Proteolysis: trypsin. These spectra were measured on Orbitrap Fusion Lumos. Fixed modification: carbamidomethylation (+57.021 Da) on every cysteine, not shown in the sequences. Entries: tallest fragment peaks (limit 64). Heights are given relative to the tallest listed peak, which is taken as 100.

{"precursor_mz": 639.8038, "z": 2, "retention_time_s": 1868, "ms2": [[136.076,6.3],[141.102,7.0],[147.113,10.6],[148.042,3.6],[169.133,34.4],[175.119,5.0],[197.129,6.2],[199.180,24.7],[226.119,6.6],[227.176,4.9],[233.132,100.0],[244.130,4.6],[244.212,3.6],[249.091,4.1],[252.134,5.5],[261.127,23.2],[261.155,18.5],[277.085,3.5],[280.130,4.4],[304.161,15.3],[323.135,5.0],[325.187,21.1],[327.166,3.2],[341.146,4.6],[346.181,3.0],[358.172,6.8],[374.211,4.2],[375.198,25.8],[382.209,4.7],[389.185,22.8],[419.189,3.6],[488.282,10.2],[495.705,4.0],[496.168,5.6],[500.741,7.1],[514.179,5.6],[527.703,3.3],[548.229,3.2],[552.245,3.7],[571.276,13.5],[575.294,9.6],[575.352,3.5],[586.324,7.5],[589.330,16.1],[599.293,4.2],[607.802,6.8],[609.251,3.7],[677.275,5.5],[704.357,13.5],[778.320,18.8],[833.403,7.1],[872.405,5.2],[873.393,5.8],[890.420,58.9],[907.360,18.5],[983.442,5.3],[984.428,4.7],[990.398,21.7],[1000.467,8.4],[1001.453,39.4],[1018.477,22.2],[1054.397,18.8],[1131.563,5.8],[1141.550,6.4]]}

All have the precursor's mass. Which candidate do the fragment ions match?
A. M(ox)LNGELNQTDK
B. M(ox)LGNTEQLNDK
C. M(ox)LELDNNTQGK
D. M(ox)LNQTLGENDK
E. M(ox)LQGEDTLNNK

E

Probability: 99%
Identified fragments: {"y1": 147.113, "b2-CH4SO": 197.129, "a2": 233.132, "y2-NH3": 244.130, "b2": 261.127, "y2": 261.155, "b3-CH4SO": 325.187, "y3-NH3": 358.172, "y3": 375.198, "b4-CH4SO": 382.209, "b3": 389.185, "y4": 488.282, "y9-H2O²⁺": 500.741, "y5": 589.330, "precursor-CH4SO²⁺": 607.802, "y6": 704.357, "y7": 833.403, "y8-H2O": 872.405, "y8-NH3": 873.393, "y8": 890.420, "y9-H2O": 1000.467, "y9-NH3": 1001.453, "y9": 1018.477, "y10": 1131.563}
Apparently also in the isolation window: LIM(ox)ETEEDER (2+), giving y1 175.119, b2 227.176, y2 304.161, b3 374.211, y3 419.189, y4 548.229, y5 677.275, y6 778.320, y7 907.360, y8 1054.397